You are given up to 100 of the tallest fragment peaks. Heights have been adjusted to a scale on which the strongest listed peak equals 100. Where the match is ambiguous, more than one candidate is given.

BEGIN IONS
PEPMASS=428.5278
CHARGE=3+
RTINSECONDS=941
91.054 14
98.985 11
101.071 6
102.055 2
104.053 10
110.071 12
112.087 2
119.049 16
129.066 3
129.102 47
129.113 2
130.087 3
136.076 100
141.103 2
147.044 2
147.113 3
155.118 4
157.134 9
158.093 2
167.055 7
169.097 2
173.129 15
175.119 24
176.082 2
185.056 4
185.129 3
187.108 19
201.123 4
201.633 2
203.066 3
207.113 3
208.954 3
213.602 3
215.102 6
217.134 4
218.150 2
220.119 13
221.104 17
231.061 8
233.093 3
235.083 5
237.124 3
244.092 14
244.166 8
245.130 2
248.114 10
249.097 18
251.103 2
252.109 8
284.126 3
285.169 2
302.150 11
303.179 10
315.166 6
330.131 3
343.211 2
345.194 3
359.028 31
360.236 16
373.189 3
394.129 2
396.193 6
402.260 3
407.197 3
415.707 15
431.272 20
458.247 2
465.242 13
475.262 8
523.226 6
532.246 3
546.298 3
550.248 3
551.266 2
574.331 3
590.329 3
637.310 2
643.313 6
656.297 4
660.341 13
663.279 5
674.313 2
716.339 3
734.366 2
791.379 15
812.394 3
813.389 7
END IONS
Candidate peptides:
- YDDVMNDQRK | 99%
Monoisotopic mass: 1282.5612 Da | Precursor error: +0.3 ppm | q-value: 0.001 | Measured neutral mass: 1282.562 Da | Residues the ladder does not order: Y1-V4, Q8-R9
Fragment assignments:
  101.071 immonium Q
  104.053 immonium M
  112.087 immonium R-NH3
  129.102 y1-H2O
  129.113 immonium R
  130.087 y1-NH3
  136.076 immonium Y
  147.113 y1
  251.103 a2
  330.131 int(DDV)
  396.193 y6^2
  431.272 y3
  546.298 y4
  643.313 y5-NH3
  660.341 y5
  791.379 y6

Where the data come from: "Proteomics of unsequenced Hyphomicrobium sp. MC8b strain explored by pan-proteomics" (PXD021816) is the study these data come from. Taxon: Hyphomicrobium sp. MC8b. Recorded for this sample: strain: MC8b; material: cells; medium: mineral minimal medium; time: exponential phase; genome: PRJEB40967. The proteins underwent trypsin digestion. Tandem mass spectra were obtained on Q Exactive HF.